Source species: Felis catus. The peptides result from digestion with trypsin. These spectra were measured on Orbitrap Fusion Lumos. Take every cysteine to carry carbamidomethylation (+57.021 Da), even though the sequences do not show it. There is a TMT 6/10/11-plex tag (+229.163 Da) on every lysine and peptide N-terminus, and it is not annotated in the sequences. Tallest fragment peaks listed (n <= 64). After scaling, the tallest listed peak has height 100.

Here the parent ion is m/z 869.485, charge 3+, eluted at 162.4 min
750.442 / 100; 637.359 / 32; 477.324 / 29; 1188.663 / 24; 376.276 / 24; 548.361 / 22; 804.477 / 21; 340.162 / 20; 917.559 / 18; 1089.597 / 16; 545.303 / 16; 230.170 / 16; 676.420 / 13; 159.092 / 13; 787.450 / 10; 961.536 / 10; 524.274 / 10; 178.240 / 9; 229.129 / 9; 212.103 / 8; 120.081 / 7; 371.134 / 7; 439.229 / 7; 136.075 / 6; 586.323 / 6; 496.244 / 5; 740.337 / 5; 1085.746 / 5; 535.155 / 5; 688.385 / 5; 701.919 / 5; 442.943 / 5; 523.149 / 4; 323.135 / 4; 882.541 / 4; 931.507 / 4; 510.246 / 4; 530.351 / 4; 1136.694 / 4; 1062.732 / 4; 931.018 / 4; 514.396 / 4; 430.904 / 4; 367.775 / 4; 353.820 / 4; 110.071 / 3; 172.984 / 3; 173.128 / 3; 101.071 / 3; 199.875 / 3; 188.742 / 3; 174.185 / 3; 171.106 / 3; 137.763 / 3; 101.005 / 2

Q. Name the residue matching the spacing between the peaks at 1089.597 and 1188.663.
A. The spacing comes out at 99.066. That corresponds to valine (V), residue mass 99.068.

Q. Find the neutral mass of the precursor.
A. It is 2605.433 Da, since (m/z − 1.00728) × 3 gives that value.

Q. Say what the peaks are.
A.
  101.071 imm. Q
  136.075 imm. Y
  159.092 imm. W
  212.103 PN internal
  230.170 tag ion
  340.162 PNQ internal
  376.276 y1
  439.229 PNQV internal
  477.324 y2
  524.274 b2
  530.351 y3-H2O
  548.361 y3
  637.359 b3
  676.420 y4
  740.337 PNQVWD internal
  750.442 b4
  787.450 y5-NH3
  804.477 y5
  917.559 y6
  961.536 b6
  1089.597 b7
  1188.663 b8

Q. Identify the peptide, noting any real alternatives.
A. YMLLPNQVWDSIIQQATK
Estimated confidence: 99%
Could also be: none in contention

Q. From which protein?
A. Importin N-terminal domain-containing protein (XPO1, A0ABI7VS72), residues 657 to 674.